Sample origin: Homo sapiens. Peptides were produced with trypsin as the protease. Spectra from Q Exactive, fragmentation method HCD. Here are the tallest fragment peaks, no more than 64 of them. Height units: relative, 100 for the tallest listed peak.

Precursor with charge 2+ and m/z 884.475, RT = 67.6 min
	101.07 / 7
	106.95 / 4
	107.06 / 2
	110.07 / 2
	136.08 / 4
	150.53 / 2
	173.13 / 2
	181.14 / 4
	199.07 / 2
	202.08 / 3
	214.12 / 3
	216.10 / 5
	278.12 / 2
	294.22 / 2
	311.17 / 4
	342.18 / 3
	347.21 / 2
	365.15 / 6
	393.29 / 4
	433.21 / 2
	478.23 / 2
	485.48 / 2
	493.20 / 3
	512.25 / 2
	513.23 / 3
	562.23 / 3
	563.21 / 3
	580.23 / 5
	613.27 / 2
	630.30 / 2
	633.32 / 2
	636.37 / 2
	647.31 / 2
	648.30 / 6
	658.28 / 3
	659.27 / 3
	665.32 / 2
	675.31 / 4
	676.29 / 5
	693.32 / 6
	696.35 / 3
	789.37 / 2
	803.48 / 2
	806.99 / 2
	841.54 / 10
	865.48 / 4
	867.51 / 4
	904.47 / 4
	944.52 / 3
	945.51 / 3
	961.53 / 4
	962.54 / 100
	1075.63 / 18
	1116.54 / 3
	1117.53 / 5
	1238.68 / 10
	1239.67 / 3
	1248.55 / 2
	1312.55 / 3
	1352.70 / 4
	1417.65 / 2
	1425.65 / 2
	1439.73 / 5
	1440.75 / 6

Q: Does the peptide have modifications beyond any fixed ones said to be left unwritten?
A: Yes, it is modified: a heavy SILAC label on R15.

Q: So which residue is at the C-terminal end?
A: Arginine [R].

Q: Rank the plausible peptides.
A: {"ISQSNYIPTQQDVLR[+6.0201]": "very high"}

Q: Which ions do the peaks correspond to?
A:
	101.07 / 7 [Q immonium]
	106.95 / 4 [?]
	107.06 / 2 [?]
	110.07 / 2 [?]
	136.08 / 4 [Y immonium]
	150.53 / 2 [?]
	173.13 / 2 [a2]
	181.14 / 4 [y1]
	199.07 / 2 [?]
	202.08 / 3 [int SN]
	214.12 / 3 [?]
	216.10 / 5 [int SQ]
	278.12 / 2 [int NY]
	294.22 / 2 [y2]
	311.17 / 4 [b3-H2O]
	342.18 / 3 [?]
	347.21 / 2 [?]
	365.15 / 6 [int SNY]
	393.29 / 4 [y3]
	433.21 / 2 [?]
	478.23 / 2 [int SNYI]
	485.48 / 2 [?]
	493.20 / 3 [int QSNY]
	512.25 / 2 [b5-H2O]
	513.23 / 3 [b5-NH3]
	562.23 / 3 [?]
	563.21 / 3 [?]
	580.23 / 5 [?]
	613.27 / 2 [?]
	630.30 / 2 [?]
	633.32 / 2 [?]
	636.37 / 2 [y5]
	647.31 / 2 [?]
	648.30 / 6 [?]
	658.28 / 3 [?]
	659.27 / 3 [?]
	665.32 / 2 [?]
	675.31 / 4 [b6-H2O]
	676.29 / 5 [b6-NH3]
	693.32 / 6 [b6]
	696.35 / 3 [?]
	789.37 / 2 [b7-NH3]
	803.48 / 2 [?]
	806.99 / 2 [?]
	841.54 / 10 [?]
	865.48 / 4 [y7]
	867.51 / 4 [?]
	904.47 / 4 [?]
	944.52 / 3 [y8-H2O]
	945.51 / 3 [y8-NH3]
	961.53 / 4 [?]
	962.54 / 100 [y8]
	1075.63 / 18 [y9]
	1116.54 / 3 [?]
	1117.53 / 5 [?]
	1238.68 / 10 [y10]
	1239.67 / 3 [?]
	1248.55 / 2 [?]
	1312.55 / 3 [?]
	1352.70 / 4 [y11]
	1417.65 / 2 [?]
	1425.65 / 2 [?]
	1439.73 / 5 [?]
	1440.75 / 6 [?]

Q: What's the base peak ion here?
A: What appears at m/z 962.54 is y8, namely the last 8 residues (PTQQDVLR), charge 1+.